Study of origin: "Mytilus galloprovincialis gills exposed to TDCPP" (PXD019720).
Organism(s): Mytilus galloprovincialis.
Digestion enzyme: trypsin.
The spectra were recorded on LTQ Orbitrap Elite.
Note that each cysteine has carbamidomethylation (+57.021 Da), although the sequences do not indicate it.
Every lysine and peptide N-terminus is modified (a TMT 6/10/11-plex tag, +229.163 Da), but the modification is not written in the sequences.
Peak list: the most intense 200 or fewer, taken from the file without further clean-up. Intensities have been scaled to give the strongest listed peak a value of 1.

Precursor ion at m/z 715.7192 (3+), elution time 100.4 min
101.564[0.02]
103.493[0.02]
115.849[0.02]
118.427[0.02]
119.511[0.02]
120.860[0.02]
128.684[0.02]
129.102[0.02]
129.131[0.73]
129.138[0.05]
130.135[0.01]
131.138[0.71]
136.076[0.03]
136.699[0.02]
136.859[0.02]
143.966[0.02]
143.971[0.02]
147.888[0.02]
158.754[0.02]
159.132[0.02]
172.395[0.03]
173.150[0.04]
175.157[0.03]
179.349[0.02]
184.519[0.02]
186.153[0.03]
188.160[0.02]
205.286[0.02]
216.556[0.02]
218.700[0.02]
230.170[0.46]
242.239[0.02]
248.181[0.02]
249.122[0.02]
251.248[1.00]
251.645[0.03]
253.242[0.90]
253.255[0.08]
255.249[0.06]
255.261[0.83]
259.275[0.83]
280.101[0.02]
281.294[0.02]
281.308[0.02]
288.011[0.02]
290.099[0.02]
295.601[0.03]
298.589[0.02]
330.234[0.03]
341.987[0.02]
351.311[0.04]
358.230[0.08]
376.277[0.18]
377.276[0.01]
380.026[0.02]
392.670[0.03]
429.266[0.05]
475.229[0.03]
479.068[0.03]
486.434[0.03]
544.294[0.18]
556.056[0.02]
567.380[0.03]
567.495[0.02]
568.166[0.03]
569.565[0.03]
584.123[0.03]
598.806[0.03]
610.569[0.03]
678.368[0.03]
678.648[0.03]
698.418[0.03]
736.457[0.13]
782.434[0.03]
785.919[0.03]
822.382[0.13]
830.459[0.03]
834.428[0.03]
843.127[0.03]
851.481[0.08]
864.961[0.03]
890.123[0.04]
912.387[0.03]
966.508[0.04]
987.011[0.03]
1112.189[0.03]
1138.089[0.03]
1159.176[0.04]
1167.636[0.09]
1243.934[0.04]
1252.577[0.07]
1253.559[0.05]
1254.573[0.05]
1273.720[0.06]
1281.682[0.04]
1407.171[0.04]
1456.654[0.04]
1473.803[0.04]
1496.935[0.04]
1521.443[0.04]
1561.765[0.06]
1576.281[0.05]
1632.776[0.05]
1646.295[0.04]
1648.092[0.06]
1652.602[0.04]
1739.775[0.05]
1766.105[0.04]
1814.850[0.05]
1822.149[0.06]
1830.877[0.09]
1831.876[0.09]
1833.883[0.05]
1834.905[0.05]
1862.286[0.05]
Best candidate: QADYDKDDGGVFK
Match confidence: 90%
Explained intensity: 30%; Backbone bonds with an ion: 8 of 12; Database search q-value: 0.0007; Protein match: Doublecortin domain-containing protein (MGAL_10B071008, A0A8B6FVQ9); Stretches of unproven order: Y4-D5, G9-F12
Ions assigned: 129.131 -> reporter, 129.138 -> reporter, 130.135 -> reporter, 131.138 -> reporter, 136.076 -> Y immonium, 230.170 -> whole tag, 330.234 -> a1+, 358.230 -> b1+, 376.277 -> y1+, 429.266 -> b2+, 544.294 -> b3+, 736.457 -> y5+, 822.382 -> b5+, 851.481 -> y6+, 966.508 -> y7+